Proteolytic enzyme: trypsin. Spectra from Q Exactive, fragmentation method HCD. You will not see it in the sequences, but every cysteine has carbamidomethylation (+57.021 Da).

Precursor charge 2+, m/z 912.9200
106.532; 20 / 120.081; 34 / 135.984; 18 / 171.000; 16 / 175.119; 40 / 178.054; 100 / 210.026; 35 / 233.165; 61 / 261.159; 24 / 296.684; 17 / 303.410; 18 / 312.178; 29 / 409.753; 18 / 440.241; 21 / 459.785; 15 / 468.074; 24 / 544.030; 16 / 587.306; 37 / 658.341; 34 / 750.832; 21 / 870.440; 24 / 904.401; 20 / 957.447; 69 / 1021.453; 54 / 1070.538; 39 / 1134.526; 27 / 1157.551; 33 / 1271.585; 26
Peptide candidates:
  IFNDNSLSM[+15.9949]EAFQHR	high, 99%
Elemental formula: C78H117N23O26S; Calculated monoisotopic mass: 1823.8261 Da; Matched intensity: 47%; Cleavages seen: 8 of 14; From protein: Signal transducer and activator of transcription 6 (STAT6, P42226); Protein positions: 481-495; Protein's organism: Homo sapiens
Marked peaks: immonium F (120.081), y1 (175.119), a2 (233.165), b2 (261.159), y2 (312.178), y3 (440.241), y4 (587.306), y5 (658.341), precursor-17^2+ (904.401), y8 (1021.453), y9-64 (1070.538), y9 (1134.526)